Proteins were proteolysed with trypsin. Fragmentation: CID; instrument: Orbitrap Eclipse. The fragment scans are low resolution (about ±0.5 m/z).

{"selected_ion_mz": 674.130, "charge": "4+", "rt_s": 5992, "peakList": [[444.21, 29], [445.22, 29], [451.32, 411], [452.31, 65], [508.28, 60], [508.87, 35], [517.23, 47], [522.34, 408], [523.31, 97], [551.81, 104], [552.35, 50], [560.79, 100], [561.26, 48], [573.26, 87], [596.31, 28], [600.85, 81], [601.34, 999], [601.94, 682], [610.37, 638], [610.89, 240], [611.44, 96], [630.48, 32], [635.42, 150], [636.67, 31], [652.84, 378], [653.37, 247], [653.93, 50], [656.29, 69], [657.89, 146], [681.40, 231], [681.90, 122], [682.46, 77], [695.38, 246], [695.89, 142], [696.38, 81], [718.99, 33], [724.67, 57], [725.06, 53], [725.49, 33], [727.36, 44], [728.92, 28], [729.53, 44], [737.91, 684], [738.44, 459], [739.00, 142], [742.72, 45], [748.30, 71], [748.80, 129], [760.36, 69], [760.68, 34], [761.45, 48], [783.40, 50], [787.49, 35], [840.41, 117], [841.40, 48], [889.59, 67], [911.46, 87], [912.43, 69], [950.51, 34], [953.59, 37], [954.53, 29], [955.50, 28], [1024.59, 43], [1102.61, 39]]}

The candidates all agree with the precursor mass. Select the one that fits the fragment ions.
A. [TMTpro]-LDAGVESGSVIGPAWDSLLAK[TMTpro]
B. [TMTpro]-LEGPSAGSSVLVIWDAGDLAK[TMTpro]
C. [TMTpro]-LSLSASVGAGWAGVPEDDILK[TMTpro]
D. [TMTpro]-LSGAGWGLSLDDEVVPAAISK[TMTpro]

Answer: A ([TMTpro]-LDAGVESGSVIGPAWDSLLAK[TMTpro]). How many b and y ions match? 11 for A, 6 for B, 1 for C and 2 for D.

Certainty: 0.99
Ion assignments: 451.32 = y1 | 522.34 = y2 | 635.42 = y3 | 950.51 = y6 | 652.84 = y9^2 | 681.40 = y10^2 | 737.91 = y11^2 | 787.49 = y12^2 | 760.36 = b5 | 889.59 = b6 | 560.79 = b9^2 | 610.37 = b10^2 | 695.38 = b12^2 | 1102.61 = b9-H2O | 601.34 = b10-H2O^2 | 657.89 = b11-H2O^2 | 452.31 = y1 isotope | 523.31 = y2 isotope